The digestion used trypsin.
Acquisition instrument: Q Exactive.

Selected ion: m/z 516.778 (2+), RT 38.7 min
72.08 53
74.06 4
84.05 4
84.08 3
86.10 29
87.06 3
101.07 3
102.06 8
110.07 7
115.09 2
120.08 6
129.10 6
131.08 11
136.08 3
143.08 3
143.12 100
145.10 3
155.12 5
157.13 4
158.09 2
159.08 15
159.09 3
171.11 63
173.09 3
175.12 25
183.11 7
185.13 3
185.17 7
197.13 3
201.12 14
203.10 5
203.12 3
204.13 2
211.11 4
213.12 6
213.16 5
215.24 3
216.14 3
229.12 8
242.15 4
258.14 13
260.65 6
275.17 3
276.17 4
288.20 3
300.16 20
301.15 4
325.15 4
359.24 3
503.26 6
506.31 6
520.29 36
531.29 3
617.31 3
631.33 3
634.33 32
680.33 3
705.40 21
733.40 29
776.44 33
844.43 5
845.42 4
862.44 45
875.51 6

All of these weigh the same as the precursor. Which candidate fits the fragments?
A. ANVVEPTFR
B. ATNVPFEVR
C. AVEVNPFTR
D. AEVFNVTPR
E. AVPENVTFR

Answer: C

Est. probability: 99%
Assignments:
72.08: imm V
74.06: imm T
84.05: imm E-H2O
87.06: imm N
102.06: imm E
120.08: imm F
143.12: a_2
158.09: y_1-NH3
171.11: b_2
175.12: y_1
201.12: internal-VE-CO
211.11: internal-VE-H2O
229.12: internal-VE
260.65: y_4^2
276.17: y_2
300.16: b_3
503.26: y_4-NH3
520.29: y_4
634.33: y_5
733.40: y_6
844.43: y_7-H2O
845.42: y_7-NH3
862.44: y_7
Likely interfering peptide: SAVAAQFALR (2+, m/z 517.30): b_2 159.08, b_3 258.14, y_2 288.20, y_3 359.24, y_4 506.31, y_6 705.40, y_7 776.44, y_8 875.51